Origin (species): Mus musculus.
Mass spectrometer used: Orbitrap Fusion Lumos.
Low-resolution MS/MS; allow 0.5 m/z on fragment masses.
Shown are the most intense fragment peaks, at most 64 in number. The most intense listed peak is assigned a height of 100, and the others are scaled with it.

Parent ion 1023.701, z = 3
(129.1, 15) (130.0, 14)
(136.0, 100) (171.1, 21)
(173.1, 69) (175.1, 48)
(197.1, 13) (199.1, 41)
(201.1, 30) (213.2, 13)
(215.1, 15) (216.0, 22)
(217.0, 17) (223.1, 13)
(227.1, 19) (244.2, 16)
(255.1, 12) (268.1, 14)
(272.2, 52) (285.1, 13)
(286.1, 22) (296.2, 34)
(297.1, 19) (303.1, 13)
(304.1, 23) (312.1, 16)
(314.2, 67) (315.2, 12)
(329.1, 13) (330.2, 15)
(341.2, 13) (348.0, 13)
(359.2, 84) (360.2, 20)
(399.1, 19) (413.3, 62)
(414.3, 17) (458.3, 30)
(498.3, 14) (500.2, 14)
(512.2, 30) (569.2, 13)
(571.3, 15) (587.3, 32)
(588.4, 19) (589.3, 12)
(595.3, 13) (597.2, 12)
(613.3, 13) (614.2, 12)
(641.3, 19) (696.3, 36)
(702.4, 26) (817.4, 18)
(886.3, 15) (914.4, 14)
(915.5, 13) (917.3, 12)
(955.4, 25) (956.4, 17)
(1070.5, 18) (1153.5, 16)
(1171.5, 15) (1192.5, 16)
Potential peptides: no confident match
Precursor neutral mass: 3068.081 Da